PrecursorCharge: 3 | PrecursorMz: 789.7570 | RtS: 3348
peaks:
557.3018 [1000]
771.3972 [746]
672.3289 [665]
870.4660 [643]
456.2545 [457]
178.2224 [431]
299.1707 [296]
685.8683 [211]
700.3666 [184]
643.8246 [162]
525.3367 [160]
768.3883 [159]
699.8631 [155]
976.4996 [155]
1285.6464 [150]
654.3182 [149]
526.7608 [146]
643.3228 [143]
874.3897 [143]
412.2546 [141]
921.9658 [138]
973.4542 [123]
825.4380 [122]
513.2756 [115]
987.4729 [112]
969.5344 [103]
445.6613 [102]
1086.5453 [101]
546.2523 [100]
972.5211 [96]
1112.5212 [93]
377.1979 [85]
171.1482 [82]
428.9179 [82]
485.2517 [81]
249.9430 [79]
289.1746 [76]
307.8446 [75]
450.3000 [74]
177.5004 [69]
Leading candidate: LGQLLSEDKWDLVVVDTPPSR, 99%
Modifications: none
Theoretical neutral mass: 2366.2482 Da
Cleavages seen: 10 of 20
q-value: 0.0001
Organism: Mycolicibacterium smegmatis
Neutral mass: 2366.249 Da
Stretches of unproven order: L1-Q3, S6-D11, P18-R21
Annotated peaks: {"b3": 299.1707, "y7-H2O(2+)": 377.1979, "b4": 412.2546, "y4": 456.2545, "b5": 525.3367, "y5": 557.3018, "b11(2+)": 643.3228, "b11(2+)+i": 643.8246, "y6-H2O": 654.3182, "y6": 672.3289, "b12(2+)": 699.8631, "b12(2+)+i": 700.3666, "y7": 771.3972, "y8": 870.4660, "y16(2+)": 921.9658, "y9": 969.5344, "b11": 1285.6464}

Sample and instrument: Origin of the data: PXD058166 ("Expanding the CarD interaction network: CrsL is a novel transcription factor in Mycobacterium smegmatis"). Origin (species): Mycolicibacterium smegmatis. Recorded for this sample: material: cells; genotype: ApeB-FLAG; treatment: anhydrotetracycline induction; dose: 10 ng/mL anhydrotetracycline; time: stationary phase (24 h); medium: Middlebrook 7H9 with 0.2% glycerol and 0.05% Tween 80; extract: anti-FLAG immunoprecipitation eluate. Digested with trypsin. Instrument: Orbitrap Fusion Lumos, HCD.